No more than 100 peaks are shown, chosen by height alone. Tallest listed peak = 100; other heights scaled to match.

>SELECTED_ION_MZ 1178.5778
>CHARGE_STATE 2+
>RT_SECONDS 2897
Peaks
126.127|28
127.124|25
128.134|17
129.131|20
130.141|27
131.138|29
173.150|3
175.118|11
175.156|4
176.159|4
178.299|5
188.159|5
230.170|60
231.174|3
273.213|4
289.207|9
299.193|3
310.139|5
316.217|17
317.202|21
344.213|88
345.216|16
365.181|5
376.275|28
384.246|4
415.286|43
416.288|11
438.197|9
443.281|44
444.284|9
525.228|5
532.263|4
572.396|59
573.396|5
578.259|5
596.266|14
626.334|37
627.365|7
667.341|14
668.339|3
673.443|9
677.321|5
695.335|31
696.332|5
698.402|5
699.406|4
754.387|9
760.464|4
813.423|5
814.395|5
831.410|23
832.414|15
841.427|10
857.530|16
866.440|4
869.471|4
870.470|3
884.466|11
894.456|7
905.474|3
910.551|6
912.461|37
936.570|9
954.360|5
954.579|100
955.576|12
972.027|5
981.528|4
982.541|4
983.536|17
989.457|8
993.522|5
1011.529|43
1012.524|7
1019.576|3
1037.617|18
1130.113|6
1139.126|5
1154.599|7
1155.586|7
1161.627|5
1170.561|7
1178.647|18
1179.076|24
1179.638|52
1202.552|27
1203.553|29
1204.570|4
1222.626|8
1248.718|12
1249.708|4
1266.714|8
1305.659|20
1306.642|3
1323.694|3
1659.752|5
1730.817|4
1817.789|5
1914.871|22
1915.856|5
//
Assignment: (tmt)-NVPSAGGGIGDGGQEPTTGNWR
Confidence: 0.90
Modified residues: a TMT 6/10/11-plex tag on the N-terminus
Molecular formula: C96[13C]4H155N30[15N]O35
Mass error: +0.2 ppm
Matched intensity: 39%
Cleavages seen: 9 of 21
Organism: Mus musculus
Measured neutral mass: 2355.141 Da
Labelled peaks:
344.213	b1
230.170	intact tag
443.281	b2
415.286	a2
131.138	reporter
1203.553	y11 13C
126.127	reporter
1202.552	y11
130.141	reporter
127.124	reporter
831.410	y7
129.131	reporter
128.134	reporter
316.217	a1
345.216	b1 13C
832.414	y7 13C
416.288	a2 13C
175.118	y1
444.284	b2 13C
1154.599	b11
627.365	b4
698.402	b5
869.471	b8
699.406	b5 13C
532.263	y4
870.470	b8 13C
231.174	intact tag 13C

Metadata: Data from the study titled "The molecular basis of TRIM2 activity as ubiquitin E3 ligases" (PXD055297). Organisms in this study: Homo sapiens and Mus musculus. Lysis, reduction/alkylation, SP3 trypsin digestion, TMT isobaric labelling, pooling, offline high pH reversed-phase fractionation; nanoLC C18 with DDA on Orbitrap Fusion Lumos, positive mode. Experimental condition: method: TMT isobaric labelling, high pH reversed-phase fractionation, nanoLC-MS/MS DDA; fraction: fraction 7. Digestion was done with trypsin. The data were collected using HCD fragmentation.